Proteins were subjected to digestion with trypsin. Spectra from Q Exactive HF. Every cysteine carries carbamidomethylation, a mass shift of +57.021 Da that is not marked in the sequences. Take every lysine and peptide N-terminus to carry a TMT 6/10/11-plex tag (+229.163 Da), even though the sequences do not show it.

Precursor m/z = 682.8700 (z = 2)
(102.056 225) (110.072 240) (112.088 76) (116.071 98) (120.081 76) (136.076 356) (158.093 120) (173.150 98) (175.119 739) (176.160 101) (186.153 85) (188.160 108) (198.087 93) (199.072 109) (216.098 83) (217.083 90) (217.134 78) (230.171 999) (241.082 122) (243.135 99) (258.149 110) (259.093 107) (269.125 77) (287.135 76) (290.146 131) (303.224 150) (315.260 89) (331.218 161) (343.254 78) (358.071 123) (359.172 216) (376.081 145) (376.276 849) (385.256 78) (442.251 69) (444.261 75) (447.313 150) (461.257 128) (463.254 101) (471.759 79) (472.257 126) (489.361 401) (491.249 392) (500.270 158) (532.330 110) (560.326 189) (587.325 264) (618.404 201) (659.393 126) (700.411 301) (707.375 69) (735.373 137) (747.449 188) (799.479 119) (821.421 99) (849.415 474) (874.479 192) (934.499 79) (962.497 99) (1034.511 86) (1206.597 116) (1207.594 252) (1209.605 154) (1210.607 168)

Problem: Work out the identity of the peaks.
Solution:
| m/z | ion |
|---|---|
| 102.056 | imm E |
| 112.088 | imm R-NH3 |
| 120.081 | imm F |
| 158.093 | y1-NH3 |
| 175.119 | y1 |
| 230.171 | cleaved tag |
| 287.135 | y2-NH3 |
| 303.224 | a1 |
| 331.218 | b1 |
| 359.172 | int PFN |
| 463.254 | a2 |
| 472.257 | int PFNI |
| 491.249 | b2 |
| 707.375 | a4 |
| 735.373 | b4 |
| 821.421 | a5 |
| 849.415 | b5 |
| 874.479 | y7 |
| 934.499 | a6 |
| 962.497 | b6 |
| 1034.511 | y8 |

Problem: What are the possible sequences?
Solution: TCPFNIVER (90%)

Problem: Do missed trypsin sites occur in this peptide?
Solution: The peptide contains none.